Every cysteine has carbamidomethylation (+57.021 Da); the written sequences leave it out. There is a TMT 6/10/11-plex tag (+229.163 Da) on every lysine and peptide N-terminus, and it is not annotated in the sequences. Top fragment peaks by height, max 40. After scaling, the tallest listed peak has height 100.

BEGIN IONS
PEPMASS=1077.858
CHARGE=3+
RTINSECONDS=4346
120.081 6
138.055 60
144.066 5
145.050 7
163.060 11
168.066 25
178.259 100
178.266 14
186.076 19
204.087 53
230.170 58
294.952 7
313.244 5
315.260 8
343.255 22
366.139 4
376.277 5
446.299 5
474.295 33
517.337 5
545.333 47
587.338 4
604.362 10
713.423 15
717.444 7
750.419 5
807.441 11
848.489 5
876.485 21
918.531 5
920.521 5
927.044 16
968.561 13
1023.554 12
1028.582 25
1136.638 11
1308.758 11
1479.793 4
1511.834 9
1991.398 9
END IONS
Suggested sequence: LMAPAYFILGGN[Glycan:HexNAc2Hex6]K
Estimated confidence: fairly confident, 90%
PTMs: an N-glycan of composition HexNAc2Hex6 on N12; Chemical formula: C134[13C]8H229N19[15N]2O60S; Monoisotopic mass: 3230.5443 Da; Explained intensity: 71%; Measured neutral mass: 3230.552 Da
Marked peaks: {"120.081": "immonium F", "138.055": "HexNAc fragment", "144.066": "HexNAc fragment", "168.066": "HexNAc-2H2O", "186.076": "HexNAc-H2O", "204.087": "HexNAc", "230.170": "cleaved tag", "315.260": "a(1)", "343.255": "b(1)", "366.139": "HexHexNAc", "376.277": "y(1)", "446.299": "a(2)", "474.295": "b(2)", "517.337": "a(3)", "545.333": "b(3)", "587.338": "y(4)-NH3", "604.362": "y(4)", "713.423": "b(5)", "717.444": "y(5)", "848.489": "a(6)", "876.485": "b(6)", "927.044": "Y0++", "1023.554": "b(7)", "1028.582": "Y1++", "1136.638": "b(8)", "1308.758": "y(10)"}

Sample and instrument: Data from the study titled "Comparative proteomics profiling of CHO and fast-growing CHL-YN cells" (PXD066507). Sample origin: Cricetulus griseus. Sample details: tmt channels: CHO-K1-IgG cells, CHL-YN-IgG cells, lung tissue (triplicates); fraction: 23. Digestion was done with trypsin. Fragment spectra were generated by HCD and measured on Orbitrap Fusion Lumos.